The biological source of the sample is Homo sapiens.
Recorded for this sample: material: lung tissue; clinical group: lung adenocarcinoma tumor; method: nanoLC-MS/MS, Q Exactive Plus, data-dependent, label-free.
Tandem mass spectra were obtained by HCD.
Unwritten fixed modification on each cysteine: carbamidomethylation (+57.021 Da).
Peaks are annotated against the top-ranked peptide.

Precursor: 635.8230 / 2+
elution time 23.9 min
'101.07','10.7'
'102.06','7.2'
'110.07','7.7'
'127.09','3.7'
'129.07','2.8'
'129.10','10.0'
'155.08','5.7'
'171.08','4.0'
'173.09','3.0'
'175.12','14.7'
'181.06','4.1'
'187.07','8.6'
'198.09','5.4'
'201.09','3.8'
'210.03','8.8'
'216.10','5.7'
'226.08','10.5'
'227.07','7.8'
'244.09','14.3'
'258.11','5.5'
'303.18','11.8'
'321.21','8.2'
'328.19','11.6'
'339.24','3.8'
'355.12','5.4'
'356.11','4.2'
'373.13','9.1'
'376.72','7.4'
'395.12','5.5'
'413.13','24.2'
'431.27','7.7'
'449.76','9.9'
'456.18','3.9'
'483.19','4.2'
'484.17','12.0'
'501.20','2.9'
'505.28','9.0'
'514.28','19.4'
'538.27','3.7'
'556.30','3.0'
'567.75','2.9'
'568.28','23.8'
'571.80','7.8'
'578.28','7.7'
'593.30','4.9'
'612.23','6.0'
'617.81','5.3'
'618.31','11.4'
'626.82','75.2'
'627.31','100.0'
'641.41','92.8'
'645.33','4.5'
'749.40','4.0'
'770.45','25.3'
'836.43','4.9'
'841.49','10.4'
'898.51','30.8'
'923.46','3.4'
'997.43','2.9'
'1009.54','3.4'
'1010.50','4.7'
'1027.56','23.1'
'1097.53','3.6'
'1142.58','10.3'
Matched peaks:
mz,ion
175.12,y1 +R
303.18,y2 +Q
431.27,y3 +K
641.41,y5 +PL
321.21,y5(2+)
770.45,y6 +E
841.49,y7 +A
898.51,y8 +G
449.76,y8(2+)
1027.56,y9 +E
514.28,y9(2+)
1142.58,y10 +D
571.80,y10(2+)
244.09,b2 +QD
373.13,b3 +E
501.20,b5 +GA
376.72,y6-18(2+)
1009.54,y9-18
505.28,y9-18(2+)
226.08,b2-18
227.07,b2-17
355.12,b3-18
356.11,b3-17
413.13,b4-17
483.19,b5-18
484.17,b5-17
612.23,b6-18
101.07,a1
216.10,a2
626.82,parent-18(2+)
627.31,parent-17(2+)
129.07,int GA
173.09,int AE-28
187.07,int EG
201.09,int AE
258.11,int EGA
339.24,int PLK
102.06,imm(E)
Best match: QDEGAEPLKQR
Est. probability: 0.99
Modifications: none; Monoisotopic mass: 1269.6313 Da; Error: +0.1 ppm; Explained intensity: 79%; Measured neutral mass: 1269.631 Da; Stretches of unproven order: P7-L8